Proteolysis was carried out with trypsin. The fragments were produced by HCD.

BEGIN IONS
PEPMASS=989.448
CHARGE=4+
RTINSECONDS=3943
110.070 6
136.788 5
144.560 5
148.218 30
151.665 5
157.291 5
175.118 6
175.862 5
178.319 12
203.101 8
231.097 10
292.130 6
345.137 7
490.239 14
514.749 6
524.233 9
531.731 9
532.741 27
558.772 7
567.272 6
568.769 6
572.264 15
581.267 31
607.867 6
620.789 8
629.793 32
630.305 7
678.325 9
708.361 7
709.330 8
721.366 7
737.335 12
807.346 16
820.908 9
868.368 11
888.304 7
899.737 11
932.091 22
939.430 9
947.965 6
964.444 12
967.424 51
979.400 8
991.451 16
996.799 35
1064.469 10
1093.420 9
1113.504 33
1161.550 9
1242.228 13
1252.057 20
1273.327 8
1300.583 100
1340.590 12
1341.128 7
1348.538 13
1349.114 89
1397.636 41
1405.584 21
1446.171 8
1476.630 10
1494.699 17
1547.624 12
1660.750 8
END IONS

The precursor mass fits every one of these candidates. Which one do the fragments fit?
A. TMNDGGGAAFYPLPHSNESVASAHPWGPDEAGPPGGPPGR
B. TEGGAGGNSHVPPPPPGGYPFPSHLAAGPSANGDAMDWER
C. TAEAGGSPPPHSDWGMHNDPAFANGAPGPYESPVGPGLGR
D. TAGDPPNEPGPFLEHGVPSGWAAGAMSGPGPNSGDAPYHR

B
The b and y ion matches total 1 for A, 33 for B, 1 for C and 5 for D.

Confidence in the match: near certain, 99%
Assigned peaks:
imm. H: 110.070
y(1): 175.118
a(2): 203.101
b(2): 231.097
b(4): 345.137
y(3): 490.239
b(12)-NH3^2+: 524.233
b(12)^2+: 532.741
b(13)-H2O^2+: 572.264
b(13)^2+: 581.267
b(14)-H2O^2+: 620.789
b(14)^2+: 629.793
b(15)^2+: 678.325
y(6): 807.346
b(10): 868.368
y(26)^3+: 899.737
y(27)^3+: 932.091
a(11): 939.430
y(28)^3+: 964.444
b(11): 967.424
y(8): 979.400
y(19)^2+: 991.451
y(29)^3+: 996.799
b(12): 1064.469
y(9): 1093.420
y(21)^2+: 1113.504
b(13): 1161.550
y(38)^3+: 1242.228
y(24)^2+: 1252.057
y(25)^2+: 1300.583
y(26)-NH3^2+: 1340.590
y(12): 1348.538
y(26)^2+: 1349.114
y(27)^2+: 1397.636
y(13): 1405.584
y(28)^2+: 1446.171
y(14): 1476.630
y(29)^2+: 1494.699
y(15): 1547.624
y(16): 1660.750